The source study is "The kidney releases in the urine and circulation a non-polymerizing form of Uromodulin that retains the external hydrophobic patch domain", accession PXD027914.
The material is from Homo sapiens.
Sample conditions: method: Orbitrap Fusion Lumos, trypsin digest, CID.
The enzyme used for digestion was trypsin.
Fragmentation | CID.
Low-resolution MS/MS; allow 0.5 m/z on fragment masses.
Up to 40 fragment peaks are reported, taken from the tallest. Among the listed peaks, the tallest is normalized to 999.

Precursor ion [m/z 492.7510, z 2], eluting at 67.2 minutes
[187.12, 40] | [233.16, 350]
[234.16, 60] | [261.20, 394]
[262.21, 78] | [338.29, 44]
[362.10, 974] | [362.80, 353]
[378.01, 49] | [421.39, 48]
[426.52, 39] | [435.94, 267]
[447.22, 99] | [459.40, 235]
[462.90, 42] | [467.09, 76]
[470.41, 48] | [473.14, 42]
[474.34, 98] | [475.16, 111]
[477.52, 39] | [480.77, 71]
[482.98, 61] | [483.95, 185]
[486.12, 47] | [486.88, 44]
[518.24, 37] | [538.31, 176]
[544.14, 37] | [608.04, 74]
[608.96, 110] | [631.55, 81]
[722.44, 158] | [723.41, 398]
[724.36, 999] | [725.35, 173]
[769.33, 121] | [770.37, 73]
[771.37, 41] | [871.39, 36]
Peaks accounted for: y2 = 338.29, y3 = 467.09, y4 = 538.31, y5 = 724.36, y5²⁺ = 362.80, y6 = 871.39, b2 = 261.20, b3 = 447.22, b4 = 518.24, a2 = 233.16, prec-H2O²⁺ = 483.95, y5 iso1 = 725.35
Best candidate: IFWAEYR
ID confidence: high, 98%
Modifications: none
Chemical formula: C49H65N11O11
Monoisotopic mass: 983.4865 Da
Bond coverage: 5 of 6
Protein's organism: Homo sapiens
Neutral mass: 983.487 Da